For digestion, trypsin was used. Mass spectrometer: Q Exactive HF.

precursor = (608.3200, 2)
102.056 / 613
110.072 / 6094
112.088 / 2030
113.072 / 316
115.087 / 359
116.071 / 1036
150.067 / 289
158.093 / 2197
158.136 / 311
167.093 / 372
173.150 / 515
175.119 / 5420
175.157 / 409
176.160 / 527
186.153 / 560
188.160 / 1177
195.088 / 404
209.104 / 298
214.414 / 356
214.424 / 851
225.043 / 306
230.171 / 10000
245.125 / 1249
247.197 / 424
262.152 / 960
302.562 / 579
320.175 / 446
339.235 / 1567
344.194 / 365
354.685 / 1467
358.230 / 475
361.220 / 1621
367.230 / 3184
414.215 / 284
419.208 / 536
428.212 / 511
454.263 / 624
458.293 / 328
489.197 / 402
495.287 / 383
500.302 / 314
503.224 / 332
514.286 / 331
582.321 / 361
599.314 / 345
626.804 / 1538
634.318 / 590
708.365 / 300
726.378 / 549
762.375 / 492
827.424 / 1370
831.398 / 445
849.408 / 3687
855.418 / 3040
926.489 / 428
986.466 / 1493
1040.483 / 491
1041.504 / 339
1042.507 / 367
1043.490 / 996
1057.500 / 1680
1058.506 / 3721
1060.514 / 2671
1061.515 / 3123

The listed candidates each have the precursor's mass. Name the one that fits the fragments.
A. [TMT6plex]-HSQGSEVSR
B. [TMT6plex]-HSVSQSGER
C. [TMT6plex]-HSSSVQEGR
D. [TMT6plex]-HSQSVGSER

Best fit: A

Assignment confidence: confident
Peak identities:
102.056  imm(E)
110.072  imm(H)
112.088  imm(R-NH3)
158.093  y1-NH3
175.119  y1
230.171  cleaved tag
245.125  y2-NH3
262.152  y2
320.175  b4^2
339.235  a1
344.194  y3-NH3
354.685  b5-H2O^2
361.220  y3
367.230  b1
419.208  b6-H2O^2
428.212  b6^2
454.263  b2
582.321  b3
599.314  precursor-H2O^2
634.318  y6
708.365  b5-H2O
726.378  b5
762.375  y7
827.424  a6
831.398  y8-H2O
849.408  y8
855.418  b6